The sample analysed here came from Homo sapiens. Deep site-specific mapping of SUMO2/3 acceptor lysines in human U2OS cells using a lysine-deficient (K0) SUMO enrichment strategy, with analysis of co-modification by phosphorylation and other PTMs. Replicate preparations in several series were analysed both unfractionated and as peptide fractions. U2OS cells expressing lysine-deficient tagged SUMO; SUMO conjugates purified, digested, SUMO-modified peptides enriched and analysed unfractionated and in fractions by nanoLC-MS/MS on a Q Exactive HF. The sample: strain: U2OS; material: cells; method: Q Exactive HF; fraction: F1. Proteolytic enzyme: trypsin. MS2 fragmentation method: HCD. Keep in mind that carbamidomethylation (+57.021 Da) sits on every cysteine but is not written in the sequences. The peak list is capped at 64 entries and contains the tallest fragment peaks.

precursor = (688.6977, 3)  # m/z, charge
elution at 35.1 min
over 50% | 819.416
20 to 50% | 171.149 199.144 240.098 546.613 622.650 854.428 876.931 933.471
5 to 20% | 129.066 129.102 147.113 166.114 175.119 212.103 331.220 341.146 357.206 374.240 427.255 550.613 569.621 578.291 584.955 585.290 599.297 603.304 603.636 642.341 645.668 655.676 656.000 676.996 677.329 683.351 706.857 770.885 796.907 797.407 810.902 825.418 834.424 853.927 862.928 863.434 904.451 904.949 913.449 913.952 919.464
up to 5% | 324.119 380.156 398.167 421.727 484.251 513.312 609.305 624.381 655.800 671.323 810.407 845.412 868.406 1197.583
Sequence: VVIDPQEKPSEEPLGDRR (0.99)
Modified residues: none | Calculated mass: 2063.0647 Da | Precursor mass error: +3.2 ppm | Share of listed intensity explained: 54% | Backbone bonds with an ion: 12 of 17 | Protein: 3'-5' RNA nuclease TATDN2 (TATDN2, Q93075) | Position in protein: 275-292 | Precursor neutral mass: 2063.071 Da
Peaks accounted for: y(2)++ (166.11) | a(2) (171.15) | y(1) (175.12) | b(2) (199.14) | y(2) (331.22) | internal DPQ (341.15) | y(6)++ (357.21) | y(7)++ (421.73) | b(4) (427.26) | y(10)++ (578.29) | y(15)+++ (584.96) | y(15)+++ isotope (585.29) | b(11)-NH3++ (603.30) | y(16)+++ (622.65) | y(11)++ (642.34) | y(17)+++ (655.68) | y(12)++ (706.86) | y(13)++ (770.89) | y(14)-H2O++ (810.41) | y(14)-NH3++ (810.90) | y(14)++ (819.42) | y(7)-NH3 (825.42) | y(15)++ (876.93) | y(16)++ (933.47)